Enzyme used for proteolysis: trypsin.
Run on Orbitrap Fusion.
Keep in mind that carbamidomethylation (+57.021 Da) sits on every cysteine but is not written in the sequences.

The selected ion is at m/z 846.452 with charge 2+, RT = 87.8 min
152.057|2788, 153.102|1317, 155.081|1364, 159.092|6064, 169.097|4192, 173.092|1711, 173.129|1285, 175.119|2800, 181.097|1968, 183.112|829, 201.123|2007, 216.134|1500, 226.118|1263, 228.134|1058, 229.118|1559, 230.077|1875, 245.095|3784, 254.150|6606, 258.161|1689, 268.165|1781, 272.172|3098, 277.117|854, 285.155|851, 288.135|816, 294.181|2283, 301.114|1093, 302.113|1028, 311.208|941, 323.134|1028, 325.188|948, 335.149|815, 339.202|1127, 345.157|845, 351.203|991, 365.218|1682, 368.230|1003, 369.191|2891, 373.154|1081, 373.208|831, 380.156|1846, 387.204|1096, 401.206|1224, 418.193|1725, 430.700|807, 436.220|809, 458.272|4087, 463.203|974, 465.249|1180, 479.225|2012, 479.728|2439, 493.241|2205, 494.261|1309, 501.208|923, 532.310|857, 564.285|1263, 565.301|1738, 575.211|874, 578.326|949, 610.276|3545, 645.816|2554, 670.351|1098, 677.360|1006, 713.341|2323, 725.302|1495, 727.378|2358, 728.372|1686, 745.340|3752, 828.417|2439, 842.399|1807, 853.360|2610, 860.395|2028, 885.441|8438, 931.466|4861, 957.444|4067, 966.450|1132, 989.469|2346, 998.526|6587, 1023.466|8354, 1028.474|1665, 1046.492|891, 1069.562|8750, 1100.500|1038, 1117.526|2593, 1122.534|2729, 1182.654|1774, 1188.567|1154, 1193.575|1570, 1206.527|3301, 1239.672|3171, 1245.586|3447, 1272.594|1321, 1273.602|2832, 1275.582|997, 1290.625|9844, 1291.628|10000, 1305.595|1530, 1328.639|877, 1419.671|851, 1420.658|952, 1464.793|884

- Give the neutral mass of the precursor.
  The neutral mass is 1690.889 Da, from (m/z − 1.00728) × 2.

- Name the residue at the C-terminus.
  Arginine, i.e. R.

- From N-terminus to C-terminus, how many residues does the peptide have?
  18 amino acid residues.

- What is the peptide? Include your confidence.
  LNGPAGLALGTGPDSVPR (90%)

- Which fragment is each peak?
  y1 175.119
GPA internal 226.118
b2 228.134
y2 272.172
b3 285.155
PAGL internal 339.202
b5-17 436.220
y4 458.272
b6-17 493.241
y6 670.351
b8-17 677.360
y7 727.378
y8 828.417
y9 885.441
y10 998.526
y11 1069.562
y12 1182.654
y13 1239.672

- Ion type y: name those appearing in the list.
  y1, y2, y4, y6, y7, y8, y9, y10, y11, y12 and y13.

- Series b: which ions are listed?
  b2 and b3.